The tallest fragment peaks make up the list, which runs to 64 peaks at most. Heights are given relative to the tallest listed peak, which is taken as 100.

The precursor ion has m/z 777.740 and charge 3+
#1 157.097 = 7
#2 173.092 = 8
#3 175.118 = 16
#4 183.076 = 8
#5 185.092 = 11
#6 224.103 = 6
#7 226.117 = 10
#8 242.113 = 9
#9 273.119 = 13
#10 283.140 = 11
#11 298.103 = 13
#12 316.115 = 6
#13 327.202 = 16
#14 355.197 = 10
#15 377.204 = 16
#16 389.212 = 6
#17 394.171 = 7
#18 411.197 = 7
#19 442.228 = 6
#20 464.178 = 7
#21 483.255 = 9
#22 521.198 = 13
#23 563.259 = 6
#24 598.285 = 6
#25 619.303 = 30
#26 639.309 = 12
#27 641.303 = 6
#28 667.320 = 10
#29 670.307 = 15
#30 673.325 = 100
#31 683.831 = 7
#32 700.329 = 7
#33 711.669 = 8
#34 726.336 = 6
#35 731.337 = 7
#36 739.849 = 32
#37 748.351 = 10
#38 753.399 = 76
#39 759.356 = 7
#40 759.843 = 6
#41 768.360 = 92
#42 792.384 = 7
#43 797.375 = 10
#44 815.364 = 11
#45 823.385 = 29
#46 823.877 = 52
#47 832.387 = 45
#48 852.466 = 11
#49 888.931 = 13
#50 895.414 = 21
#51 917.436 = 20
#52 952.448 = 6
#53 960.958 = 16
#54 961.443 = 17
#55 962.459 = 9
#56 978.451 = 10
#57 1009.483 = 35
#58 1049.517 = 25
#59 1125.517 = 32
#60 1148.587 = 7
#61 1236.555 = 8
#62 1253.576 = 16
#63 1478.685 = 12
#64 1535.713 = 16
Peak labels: 175.118 is y1, 753.399 is y6, 377.204 is y6^2, 852.466 is y7, 273.119 is b2, 483.255 is b4, 726.336 is b6, 797.375 is b7
Proposed peptide: (cam)-SQPLQDAPNSSLALVPPQQQR (0.40)

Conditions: Species sampled: Arabidopsis thaliana. Cleaved with trypsin.